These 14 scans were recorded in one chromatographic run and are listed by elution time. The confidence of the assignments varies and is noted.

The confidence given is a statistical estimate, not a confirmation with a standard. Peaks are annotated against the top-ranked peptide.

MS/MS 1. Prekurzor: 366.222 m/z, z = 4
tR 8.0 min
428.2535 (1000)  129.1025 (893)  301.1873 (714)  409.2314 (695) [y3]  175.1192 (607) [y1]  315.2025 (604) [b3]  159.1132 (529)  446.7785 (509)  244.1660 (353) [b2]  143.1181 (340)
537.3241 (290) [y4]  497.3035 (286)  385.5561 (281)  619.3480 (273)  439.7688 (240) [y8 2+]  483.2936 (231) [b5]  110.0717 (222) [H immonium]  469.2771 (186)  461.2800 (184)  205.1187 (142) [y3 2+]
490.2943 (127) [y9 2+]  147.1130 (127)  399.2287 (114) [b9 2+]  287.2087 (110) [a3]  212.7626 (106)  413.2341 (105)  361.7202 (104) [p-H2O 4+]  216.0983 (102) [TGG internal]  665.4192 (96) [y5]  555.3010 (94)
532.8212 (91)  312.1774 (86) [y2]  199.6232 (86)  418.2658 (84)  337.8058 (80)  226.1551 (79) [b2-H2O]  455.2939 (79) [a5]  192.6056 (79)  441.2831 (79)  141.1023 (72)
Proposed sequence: K[Dimethyl]SAPATGGVKKPHR
Chance of being right: 65%
Other possibilities: another sequence or form - 35%

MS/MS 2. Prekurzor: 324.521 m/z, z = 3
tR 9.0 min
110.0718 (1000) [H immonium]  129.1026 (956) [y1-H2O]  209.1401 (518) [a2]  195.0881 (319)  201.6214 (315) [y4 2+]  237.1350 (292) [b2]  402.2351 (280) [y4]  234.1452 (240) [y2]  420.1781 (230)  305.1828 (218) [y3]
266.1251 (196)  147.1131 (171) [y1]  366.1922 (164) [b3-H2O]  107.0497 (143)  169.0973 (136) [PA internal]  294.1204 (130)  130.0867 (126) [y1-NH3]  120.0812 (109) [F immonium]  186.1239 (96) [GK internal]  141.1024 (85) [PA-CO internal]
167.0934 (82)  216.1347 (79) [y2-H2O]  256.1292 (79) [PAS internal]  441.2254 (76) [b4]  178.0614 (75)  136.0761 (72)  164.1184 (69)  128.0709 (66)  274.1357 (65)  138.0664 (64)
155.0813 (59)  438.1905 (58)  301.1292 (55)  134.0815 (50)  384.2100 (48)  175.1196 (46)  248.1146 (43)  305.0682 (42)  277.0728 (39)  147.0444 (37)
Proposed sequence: HVFGKPASK selected as M+1
Chance of being right: 99%
Protein: Coronin-2A (CORO2A, Q92828); Location: 14-22

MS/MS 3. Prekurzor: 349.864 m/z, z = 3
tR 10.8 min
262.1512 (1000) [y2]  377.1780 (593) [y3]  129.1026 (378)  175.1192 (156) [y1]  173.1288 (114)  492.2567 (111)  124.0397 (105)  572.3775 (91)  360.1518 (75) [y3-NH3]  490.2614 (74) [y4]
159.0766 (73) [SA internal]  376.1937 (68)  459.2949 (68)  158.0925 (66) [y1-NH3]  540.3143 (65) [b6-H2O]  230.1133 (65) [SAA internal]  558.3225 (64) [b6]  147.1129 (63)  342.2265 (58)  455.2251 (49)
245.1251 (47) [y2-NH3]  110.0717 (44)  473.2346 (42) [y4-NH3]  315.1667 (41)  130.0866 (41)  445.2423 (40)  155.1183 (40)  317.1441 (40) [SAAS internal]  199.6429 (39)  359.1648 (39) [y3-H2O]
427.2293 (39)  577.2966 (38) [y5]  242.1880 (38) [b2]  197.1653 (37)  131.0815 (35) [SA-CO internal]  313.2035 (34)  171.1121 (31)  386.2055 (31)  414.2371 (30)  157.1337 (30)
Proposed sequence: LKSAASLN[Deamidated]SR
Chance of being right: 98%
Protein: Serine protease 1 (PRSS1, P00760); Location: 113-122

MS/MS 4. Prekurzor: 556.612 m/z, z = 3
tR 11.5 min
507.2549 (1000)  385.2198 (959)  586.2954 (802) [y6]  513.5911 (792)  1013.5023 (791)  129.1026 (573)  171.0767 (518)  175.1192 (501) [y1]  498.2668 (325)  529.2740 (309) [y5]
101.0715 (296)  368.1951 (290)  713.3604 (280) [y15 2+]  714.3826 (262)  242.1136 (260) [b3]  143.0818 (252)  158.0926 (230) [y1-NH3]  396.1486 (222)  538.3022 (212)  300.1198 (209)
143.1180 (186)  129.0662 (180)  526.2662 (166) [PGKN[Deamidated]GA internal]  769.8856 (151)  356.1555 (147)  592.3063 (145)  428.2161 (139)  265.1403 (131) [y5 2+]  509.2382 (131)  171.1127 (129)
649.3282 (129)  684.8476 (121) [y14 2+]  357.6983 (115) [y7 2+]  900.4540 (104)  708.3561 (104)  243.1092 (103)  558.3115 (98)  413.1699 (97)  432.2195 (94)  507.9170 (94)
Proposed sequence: GPSGEPGKN[Deamidated]GAKGEPGAR selected as M+1
Chance of being right: 60%
Other possibilities: another sequence or form - 40%

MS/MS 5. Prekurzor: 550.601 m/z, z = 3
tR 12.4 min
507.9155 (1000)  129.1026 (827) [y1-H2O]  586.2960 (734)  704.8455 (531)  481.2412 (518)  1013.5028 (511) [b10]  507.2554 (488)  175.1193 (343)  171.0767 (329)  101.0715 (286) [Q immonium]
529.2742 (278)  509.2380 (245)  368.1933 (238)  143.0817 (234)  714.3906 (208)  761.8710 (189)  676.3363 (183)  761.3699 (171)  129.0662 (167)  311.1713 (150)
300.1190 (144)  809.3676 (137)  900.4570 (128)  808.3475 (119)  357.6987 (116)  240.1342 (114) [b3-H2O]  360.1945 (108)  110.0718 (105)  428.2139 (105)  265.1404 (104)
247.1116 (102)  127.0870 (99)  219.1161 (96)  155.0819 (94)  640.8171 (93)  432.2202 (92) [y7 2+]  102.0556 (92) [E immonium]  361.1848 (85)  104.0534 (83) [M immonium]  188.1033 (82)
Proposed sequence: GSIGENQVEVMVEEK selected as M+2
Chance of being right: 35%
Other possibilities: KRPEEEKDENYGR - 20%; GSIGEN[Deamidated]QVEVMVEEK selected as M+1 - 5%; another sequence or form - 40%

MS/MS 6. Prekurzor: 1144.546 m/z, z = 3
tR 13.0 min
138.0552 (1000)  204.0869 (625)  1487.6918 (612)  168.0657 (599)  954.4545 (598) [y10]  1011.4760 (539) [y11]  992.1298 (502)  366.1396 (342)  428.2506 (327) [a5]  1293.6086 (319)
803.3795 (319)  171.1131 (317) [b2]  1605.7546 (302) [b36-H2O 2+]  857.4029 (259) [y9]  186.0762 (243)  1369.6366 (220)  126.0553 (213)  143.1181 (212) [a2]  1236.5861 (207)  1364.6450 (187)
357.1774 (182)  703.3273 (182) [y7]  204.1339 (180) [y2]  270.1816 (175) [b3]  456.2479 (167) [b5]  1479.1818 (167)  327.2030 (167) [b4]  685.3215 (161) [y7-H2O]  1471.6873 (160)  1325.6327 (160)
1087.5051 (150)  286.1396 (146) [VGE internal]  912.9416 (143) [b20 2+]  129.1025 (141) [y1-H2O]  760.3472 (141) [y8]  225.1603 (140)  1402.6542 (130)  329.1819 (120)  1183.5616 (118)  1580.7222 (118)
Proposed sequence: GLVGEP[Oxidation]GPAGSKGESGNKGEPGSVGAQGPPGPSGEEGK
Chance of being right: 35%
Other possibilities: another sequence or form - 65%

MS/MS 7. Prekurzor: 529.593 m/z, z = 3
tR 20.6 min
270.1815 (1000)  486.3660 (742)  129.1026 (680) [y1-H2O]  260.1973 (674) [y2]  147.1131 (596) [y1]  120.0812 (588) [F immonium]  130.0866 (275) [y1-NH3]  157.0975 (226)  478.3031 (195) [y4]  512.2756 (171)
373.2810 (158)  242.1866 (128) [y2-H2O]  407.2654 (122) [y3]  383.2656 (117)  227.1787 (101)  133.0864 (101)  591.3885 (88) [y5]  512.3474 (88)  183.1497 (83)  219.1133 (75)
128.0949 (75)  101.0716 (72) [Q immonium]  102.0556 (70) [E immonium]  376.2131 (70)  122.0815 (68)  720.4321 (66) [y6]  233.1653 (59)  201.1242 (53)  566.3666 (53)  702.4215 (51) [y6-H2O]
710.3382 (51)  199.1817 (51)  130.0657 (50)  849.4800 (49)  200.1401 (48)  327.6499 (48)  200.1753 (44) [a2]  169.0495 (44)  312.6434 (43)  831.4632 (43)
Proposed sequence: KVESLQEEIAFLK and an iron(III) ion in place of three protons (+52.911 Da), position not fixed by the fragments
Chance of being right: 90%

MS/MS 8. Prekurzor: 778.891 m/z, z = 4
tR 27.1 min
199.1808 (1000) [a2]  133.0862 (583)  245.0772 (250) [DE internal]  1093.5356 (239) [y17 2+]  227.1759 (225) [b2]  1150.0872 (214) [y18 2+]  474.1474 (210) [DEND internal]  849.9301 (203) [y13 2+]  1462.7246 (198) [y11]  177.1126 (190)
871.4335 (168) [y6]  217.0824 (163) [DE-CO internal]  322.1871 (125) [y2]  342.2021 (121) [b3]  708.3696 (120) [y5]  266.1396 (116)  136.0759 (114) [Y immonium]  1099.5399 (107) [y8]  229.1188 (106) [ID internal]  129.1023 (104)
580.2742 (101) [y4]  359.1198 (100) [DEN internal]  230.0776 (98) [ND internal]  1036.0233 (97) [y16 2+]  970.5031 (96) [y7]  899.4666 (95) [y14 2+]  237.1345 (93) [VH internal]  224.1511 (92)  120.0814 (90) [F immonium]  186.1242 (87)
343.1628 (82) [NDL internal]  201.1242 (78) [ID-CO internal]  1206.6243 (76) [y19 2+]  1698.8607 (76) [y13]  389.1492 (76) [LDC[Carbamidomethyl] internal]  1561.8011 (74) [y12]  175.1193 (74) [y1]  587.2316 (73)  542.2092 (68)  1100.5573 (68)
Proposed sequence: LIDENDLLDC[Carbamidomethyl]LVHVSYLEVYKEEFR selected as M+1
Chance of being right: 98%
Protein: Kinesin-like protein KIF7 (KIF7, Q2M1P5); Location: 130-154

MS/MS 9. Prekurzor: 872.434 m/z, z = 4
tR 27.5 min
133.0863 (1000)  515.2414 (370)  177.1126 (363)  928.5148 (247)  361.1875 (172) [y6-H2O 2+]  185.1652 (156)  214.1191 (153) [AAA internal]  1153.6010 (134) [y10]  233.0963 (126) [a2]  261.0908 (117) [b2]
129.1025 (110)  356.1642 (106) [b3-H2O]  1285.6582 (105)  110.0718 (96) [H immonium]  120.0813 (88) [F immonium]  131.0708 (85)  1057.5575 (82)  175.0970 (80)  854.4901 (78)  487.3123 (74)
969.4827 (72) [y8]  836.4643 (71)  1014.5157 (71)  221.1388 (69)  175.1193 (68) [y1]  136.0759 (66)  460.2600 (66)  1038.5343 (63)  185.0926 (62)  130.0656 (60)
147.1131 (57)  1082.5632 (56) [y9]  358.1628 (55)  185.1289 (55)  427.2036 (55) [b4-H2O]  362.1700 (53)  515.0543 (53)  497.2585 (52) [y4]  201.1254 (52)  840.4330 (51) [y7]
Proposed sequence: EMLAAAC[Carbamidomethyl]QM[Oxidation]FLGKTEAEIAHIALETLEGHQR selected as M+2
Chance of being right: 55%
Other possibilities: another sequence or form - 45%

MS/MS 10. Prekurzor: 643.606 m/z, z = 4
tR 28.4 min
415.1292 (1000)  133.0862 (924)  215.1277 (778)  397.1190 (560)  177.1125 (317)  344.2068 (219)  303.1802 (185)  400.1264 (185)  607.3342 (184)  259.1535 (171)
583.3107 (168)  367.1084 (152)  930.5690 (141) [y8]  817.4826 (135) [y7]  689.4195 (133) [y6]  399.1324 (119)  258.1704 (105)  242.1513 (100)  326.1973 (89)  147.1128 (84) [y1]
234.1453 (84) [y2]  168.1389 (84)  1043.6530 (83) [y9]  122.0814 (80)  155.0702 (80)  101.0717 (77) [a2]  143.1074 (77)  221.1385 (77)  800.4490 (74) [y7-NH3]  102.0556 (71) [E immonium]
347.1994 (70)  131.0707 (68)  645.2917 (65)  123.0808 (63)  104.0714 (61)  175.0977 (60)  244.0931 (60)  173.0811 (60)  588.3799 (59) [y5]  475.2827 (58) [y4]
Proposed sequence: GAVSVDSLAELEDGALLLQTLQLSK selected as M+1
Chance of being right: 90%
Protein: Rho GTPase-activating protein 36 (ARHGAP36, Q6ZRI8); Location: 186-210

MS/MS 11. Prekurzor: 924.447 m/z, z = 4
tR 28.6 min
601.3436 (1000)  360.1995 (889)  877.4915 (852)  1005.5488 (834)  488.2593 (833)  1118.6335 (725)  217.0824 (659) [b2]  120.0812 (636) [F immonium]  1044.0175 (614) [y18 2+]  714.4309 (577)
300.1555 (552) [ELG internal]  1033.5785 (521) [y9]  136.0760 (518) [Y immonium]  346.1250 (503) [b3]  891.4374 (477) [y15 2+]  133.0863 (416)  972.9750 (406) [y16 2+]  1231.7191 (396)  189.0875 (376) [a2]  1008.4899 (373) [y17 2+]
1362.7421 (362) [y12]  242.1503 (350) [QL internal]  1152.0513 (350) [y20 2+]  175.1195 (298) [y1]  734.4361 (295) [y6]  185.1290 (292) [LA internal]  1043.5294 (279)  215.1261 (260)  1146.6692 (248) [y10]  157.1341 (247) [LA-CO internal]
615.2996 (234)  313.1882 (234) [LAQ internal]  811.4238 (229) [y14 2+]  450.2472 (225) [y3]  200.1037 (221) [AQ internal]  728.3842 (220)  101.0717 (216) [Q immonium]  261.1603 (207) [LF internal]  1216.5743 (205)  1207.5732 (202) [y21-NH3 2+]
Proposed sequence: SEEMTLAQLFLQSEAAYC[Carbamidomethyl]C[Carbamidomethyl]VSELGELGKVQFR selected as M+1
Chance of being right: 85%
Other possibilities: another sequence or form - 15%

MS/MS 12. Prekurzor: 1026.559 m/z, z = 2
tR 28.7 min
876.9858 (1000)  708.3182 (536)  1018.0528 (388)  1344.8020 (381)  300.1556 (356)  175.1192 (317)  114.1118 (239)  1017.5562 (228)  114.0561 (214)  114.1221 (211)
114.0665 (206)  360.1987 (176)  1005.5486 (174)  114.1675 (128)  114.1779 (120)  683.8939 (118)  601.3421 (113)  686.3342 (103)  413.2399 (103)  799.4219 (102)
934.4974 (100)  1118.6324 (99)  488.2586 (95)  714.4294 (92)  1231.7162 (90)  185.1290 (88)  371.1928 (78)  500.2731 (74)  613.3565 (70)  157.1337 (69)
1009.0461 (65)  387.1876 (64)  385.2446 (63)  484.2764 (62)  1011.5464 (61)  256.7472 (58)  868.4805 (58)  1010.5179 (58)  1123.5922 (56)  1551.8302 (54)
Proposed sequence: unidentified

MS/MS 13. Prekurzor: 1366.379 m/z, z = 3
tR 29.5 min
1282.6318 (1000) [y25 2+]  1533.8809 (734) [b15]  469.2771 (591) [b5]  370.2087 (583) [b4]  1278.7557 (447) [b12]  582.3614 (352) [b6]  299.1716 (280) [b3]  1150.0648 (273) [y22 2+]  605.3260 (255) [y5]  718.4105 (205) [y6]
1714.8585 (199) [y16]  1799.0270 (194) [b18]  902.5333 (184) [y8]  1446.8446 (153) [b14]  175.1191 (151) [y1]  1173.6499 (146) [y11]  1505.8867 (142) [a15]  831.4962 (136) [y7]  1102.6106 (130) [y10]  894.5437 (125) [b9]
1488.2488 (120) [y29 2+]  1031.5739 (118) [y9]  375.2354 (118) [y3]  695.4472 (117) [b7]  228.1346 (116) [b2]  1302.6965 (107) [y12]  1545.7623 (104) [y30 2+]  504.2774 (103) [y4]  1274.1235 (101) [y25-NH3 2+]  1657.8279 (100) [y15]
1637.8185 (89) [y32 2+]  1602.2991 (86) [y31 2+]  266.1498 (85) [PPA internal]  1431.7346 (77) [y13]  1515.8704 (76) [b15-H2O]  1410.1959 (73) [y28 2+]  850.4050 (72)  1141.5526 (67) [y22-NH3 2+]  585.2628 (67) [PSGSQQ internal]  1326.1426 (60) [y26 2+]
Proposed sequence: [Carbamyl]-ALAAVLLQALDRPASPPAPSGSQQGPEEEAAEALLTETVR
Chance of being right: 90%
Protein: Neurosecretory protein VGF (VGF, O15240); Location: 81-120

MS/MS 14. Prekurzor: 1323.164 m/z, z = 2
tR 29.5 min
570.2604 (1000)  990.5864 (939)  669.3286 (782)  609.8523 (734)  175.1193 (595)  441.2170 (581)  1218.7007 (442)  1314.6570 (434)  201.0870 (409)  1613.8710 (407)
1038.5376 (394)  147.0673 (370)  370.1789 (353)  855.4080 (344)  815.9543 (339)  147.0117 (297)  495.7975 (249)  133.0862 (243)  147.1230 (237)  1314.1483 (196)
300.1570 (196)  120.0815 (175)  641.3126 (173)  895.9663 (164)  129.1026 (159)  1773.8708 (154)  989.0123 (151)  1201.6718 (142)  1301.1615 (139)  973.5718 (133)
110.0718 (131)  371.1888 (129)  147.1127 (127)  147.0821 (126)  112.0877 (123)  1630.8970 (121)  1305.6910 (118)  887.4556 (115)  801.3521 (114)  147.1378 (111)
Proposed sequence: none found

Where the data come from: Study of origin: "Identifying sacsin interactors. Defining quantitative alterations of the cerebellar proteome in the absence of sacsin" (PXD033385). Species listed for the study: Homo sapiens and Mus musculus. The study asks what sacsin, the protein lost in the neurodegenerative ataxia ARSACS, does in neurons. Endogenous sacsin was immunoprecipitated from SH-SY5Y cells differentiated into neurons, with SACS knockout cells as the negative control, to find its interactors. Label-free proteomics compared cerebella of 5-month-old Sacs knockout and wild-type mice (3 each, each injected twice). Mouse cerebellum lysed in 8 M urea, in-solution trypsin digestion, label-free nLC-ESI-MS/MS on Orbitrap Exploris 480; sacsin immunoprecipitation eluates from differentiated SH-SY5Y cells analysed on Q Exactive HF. Recorded for this sample: strain: SH-SY5Y; material: SH-SY5Y cells differentiated into neurons; genotype: wild type; treatment: anti-sacsin immunoprecipitation; extract: sacsin immunoprecipitation eluate; method: Q Exactive HF. Digestion protease: trypsin. For these spectra the fragmentation method was HCD.